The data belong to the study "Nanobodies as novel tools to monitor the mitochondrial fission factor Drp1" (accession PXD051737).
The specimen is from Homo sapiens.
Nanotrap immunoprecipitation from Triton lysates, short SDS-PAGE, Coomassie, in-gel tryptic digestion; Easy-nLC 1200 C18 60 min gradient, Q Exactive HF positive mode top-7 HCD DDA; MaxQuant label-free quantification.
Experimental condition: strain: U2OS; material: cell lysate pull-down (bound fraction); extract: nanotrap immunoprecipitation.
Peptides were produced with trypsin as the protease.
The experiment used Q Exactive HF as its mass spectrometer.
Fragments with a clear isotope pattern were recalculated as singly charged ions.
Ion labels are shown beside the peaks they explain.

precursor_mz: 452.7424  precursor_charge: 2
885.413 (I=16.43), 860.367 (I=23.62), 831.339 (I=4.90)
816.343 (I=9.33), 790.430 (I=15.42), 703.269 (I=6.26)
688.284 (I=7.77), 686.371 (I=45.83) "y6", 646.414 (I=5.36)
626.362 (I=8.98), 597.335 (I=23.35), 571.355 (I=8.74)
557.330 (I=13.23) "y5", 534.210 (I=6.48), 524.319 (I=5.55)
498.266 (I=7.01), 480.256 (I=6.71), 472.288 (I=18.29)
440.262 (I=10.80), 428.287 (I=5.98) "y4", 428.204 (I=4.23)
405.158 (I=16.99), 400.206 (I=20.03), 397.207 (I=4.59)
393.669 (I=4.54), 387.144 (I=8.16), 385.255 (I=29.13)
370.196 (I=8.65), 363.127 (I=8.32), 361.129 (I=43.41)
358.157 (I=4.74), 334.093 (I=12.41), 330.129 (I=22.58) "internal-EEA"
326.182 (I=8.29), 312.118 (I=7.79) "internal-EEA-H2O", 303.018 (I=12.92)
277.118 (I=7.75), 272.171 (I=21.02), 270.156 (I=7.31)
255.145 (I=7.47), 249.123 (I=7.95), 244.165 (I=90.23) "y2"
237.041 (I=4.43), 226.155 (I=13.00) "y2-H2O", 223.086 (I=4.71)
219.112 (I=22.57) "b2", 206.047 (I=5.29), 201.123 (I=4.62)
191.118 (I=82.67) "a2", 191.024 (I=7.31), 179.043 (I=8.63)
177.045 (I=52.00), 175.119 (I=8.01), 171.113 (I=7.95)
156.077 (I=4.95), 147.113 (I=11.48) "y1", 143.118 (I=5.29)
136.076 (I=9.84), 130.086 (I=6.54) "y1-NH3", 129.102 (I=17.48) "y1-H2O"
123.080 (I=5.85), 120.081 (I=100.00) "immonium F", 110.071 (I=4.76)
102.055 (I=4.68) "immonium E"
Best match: AFEEAIPK
Confidence in the match: 99%
PTMs: none
Monoisotopic mass: 903.4702 Da
Precursor mass error: +0.1 ppm
Cleavages seen: 5 of 7
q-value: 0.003
Protein: Aspartyl aminopeptidase (DNPEP, Q9ULA0)
Location: 342-349
Species: Homo sapiens
Measured neutral mass: 903.470 Da
Residues the ladder does not order: A1-F2, A5-I6